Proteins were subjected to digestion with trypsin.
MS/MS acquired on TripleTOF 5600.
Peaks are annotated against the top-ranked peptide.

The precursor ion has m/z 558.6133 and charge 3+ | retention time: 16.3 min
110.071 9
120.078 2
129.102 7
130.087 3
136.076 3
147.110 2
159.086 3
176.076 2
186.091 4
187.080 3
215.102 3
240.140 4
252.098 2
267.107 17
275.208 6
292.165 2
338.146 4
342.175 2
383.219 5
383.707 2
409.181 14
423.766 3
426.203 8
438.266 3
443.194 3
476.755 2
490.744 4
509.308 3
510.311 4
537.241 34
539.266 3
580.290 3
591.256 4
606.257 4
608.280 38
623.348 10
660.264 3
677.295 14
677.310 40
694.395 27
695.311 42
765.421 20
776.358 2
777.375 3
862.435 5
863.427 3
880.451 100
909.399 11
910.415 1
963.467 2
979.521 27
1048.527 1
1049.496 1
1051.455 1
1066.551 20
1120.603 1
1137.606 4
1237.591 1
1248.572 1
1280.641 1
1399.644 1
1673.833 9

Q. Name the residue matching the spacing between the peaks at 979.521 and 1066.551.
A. It works out to 87.030, which fits serine (S) (residue mass 87.032).

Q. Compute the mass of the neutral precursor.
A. 1672.818 Da. Working: subtract the proton mass 1.00728 from the m/z, then multiply by 3.

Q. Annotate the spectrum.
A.
275.208  y(2) +KK
438.266  y(3) +Y
509.308  y(4) +A
623.348  y(5) +N
694.395  y(6) +A
765.421  y(7) +A
383.219  y(7)++
880.451  y(8) +D
979.521  y(9) +V
1066.551  y(10) +S
1137.606  y(11) +A
267.107  b(2) +HE
338.146  b(3) +A
409.181  b(4) +A
537.241  b(5) +Q
608.280  b(6) +A
695.311  b(7) +S
909.399  b(9) +VD
1399.644  b(14)
129.102  y(1)-H2O
130.087  y(1)-NH3
862.435  y(8)-H2O
863.427  y(8)-NH3
1048.527  y(10)-H2O
591.256  b(6)-NH3
677.295  b(7)-H2O
776.358  b(8)-H2O
1673.833  p
215.102  int(VD)
292.165  int(YK)
342.175  int(AAQA)
110.071  immonium H
136.076  immonium Y

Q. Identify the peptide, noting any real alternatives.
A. HEAAQASVDAANAYKK, confident

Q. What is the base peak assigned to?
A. Ion y(8) is the peak at m/z 880.451: the last 8 residues (DAANAYKK), charge 1+.